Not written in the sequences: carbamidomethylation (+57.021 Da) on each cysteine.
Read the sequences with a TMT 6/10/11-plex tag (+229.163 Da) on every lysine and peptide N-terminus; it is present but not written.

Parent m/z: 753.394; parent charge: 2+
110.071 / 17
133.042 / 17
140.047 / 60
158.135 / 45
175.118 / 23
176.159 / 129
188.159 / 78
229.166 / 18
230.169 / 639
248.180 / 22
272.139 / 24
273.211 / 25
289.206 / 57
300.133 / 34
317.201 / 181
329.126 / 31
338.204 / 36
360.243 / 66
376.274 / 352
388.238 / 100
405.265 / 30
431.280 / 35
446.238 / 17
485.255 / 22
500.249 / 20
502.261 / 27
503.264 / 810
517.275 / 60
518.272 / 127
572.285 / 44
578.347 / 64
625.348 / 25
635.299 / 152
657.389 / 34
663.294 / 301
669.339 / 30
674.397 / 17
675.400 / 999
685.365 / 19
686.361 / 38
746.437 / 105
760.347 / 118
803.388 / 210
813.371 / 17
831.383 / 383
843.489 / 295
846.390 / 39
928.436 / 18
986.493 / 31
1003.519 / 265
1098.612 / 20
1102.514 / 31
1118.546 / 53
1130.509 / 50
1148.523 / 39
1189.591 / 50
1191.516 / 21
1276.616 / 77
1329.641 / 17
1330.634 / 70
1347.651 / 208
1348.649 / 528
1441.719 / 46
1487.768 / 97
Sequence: SADCPAPW(+15.99)K (prob. 90%)
Molecular formula: C61[13C]8H106N14[15N]2O19S
Theoretical neutral mass: 1504.7750 Da
Share of listed intensity explained: 73%
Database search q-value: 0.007
Species: Nematostella vectensis
Observed mass: 1504.773 Da
Matched peaks:
110.071 / 17 = ?
133.042 / 17 = C(cam) immonium
140.047 / 60 = ?
158.135 / 45 = ?
175.118 / 23 = ?
176.159 / 129 = ?
188.159 / 78 = ?
229.166 / 18 = ?
230.169 / 639 = cleaved tag
248.180 / 22 = ?
272.139 / 24 = int(PW(+15.99)-CO)
273.211 / 25 = ?
289.206 / 57 = a1
300.133 / 34 = int(PW(+15.99))
317.201 / 181 = b1
329.126 / 31 = int(CPA)
338.204 / 36 = ?
360.243 / 66 = a2
376.274 / 352 = y1
388.238 / 100 = b2
405.265 / 30 = ?
431.280 / 35 = ?
446.238 / 17 = ?
485.255 / 22 = b3-H2O
500.249 / 20 = ?
502.261 / 27 = y6^2+
503.264 / 810 = b3
517.275 / 60 = ?
518.272 / 127 = ?
572.285 / 44 = ?
578.347 / 64 = y2
625.348 / 25 = ?
635.299 / 152 = a4
657.389 / 34 = y3-H2O
663.294 / 301 = b4
669.339 / 30 = ?
674.397 / 17 = ?
675.400 / 999 = y3
685.365 / 19 = ?
686.361 / 38 = ?
746.437 / 105 = y4
760.347 / 118 = b5
803.388 / 210 = a6
813.371 / 17 = b6-H2O
831.383 / 383 = b6
843.489 / 295 = y5
846.390 / 39 = ?
928.436 / 18 = b7
986.493 / 31 = y6-NH3
1003.519 / 265 = y6
1098.612 / 20 = ?
1102.514 / 31 = a8
1118.546 / 53 = y7
1130.509 / 50 = b8
1148.523 / 39 = ?
1189.591 / 50 = y8
1191.516 / 21 = ?
1276.616 / 77 = ?
1329.641 / 17 = ?
1330.634 / 70 = ?
1347.651 / 208 = ?
1348.649 / 528 = ?
1441.719 / 46 = ?
1487.768 / 97 = ?

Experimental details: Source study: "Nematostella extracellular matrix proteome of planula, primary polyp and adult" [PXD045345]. Sample from Nematostella vectensis. Conditions of this sample: material: decellularized mesoglea (extracellular matrix). The protease here was trypsin. Measurements were performed with Q Exactive as the instrument.